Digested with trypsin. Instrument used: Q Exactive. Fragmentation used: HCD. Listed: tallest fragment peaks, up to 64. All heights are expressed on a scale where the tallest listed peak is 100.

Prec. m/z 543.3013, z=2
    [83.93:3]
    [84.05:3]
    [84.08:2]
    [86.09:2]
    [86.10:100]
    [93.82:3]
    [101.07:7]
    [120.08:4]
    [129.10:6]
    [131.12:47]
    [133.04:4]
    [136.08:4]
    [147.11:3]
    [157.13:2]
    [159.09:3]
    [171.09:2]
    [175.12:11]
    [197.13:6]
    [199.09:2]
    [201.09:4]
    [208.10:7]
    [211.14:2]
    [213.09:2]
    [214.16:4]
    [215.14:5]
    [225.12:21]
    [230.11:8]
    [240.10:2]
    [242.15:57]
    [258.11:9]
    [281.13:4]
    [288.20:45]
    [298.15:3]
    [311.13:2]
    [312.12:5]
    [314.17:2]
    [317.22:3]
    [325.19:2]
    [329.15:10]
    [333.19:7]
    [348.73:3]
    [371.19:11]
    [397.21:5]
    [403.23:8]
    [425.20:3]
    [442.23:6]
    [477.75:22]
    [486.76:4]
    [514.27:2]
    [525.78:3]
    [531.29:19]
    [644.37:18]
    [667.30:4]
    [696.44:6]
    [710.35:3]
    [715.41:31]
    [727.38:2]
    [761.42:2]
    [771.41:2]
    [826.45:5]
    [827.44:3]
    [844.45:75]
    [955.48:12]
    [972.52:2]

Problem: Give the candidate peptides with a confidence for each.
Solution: LQEALQDLR
Posterior probability: 99%

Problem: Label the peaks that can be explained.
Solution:
84.05 → immonium E-H2O
86.10 → immonium L/I
101.07 → immonium Q
175.12 → y1
201.09 → internal-EA
214.16 → a2
225.12 → b2-NH3
230.11 → internal-QE-CO
240.10 → internal-QE-H2O
242.15 → b2
258.11 → internal-QE
288.20 → y2
311.13 → internal-QEA-H2O
314.17 → internal-EAL
329.15 → internal-QEA
371.19 → b3
403.23 → y3
425.20 → b4-NH3
442.23 → b4
477.75 → y8-H2O++
486.76 → y8++
514.27 → y4-NH3
531.29 → y4
644.37 → y5
715.41 → y6
826.45 → y7-H2O
844.45 → y7
955.48 → y8-NH3

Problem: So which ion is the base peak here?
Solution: m/z 86.10 represents immonium L/I, namely the immonium ion of leucine or isoleucine.

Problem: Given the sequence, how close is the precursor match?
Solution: That is an error of +0.3 ppm, since the calculated m/z is 543.3011.

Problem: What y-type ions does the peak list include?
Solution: y1, y2, y3, y4, y5, y6, y7 and y8.